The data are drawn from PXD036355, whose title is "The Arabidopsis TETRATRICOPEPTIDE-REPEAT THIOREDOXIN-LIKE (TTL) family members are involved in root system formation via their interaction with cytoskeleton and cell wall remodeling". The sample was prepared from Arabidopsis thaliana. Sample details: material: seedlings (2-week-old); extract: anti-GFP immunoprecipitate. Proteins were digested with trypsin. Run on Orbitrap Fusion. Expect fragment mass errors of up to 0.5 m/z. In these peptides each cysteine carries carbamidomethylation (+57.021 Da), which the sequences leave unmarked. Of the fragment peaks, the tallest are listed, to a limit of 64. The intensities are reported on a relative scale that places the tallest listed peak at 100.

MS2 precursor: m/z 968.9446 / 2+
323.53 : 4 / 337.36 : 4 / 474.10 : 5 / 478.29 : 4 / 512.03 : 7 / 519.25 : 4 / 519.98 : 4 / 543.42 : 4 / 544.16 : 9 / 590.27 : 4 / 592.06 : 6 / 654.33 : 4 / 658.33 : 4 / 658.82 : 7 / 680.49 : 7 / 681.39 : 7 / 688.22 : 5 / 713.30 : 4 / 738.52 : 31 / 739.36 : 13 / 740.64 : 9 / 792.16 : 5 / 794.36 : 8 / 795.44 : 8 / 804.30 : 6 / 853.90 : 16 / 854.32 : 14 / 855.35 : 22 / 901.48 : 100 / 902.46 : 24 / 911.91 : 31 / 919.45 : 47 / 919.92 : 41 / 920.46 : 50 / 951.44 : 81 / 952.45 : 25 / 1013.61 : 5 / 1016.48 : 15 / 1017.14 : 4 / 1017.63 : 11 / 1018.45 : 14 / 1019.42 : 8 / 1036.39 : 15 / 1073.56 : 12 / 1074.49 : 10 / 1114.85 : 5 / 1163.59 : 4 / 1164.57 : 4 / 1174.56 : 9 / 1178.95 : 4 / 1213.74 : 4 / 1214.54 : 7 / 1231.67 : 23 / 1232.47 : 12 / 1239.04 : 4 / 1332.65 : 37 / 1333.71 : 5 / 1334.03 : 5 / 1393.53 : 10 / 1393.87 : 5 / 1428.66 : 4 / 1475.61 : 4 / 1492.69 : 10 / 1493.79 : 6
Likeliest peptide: TETLCTGTGN[Deamidated]YGHGNVVR - 0.99
Modified residues: deamidation on N10; Formula: C79H125N25O30S; Calculated mass: 1935.8745 Da; Explained intensity: 45%; Order not shown by the fragments: T1-E2, T3-L4, G14-R18
Annotation: 544.16 = y5, 681.39 = y6, 688.22 = b6-H2O, 738.52 = y7, 739.36 = y7 isotope, 794.36 = y15-H2O++, 853.90 = y16++, 901.48 = y8, 902.46 = y8 isotope, 1016.48 = y9, 1018.45 = b10-H2O, 1036.39 = b10, 1073.56 = y10, 1174.56 = y11, 1213.74 = y12-H2O, 1214.54 = y12-NH3, 1231.67 = y12, 1232.47 = y12 isotope, 1332.65 = y13, 1333.71 = y13 isotope, 1393.53 = b13, 1475.61 = y14-NH3, 1492.69 = y14, 1493.79 = y14 isotope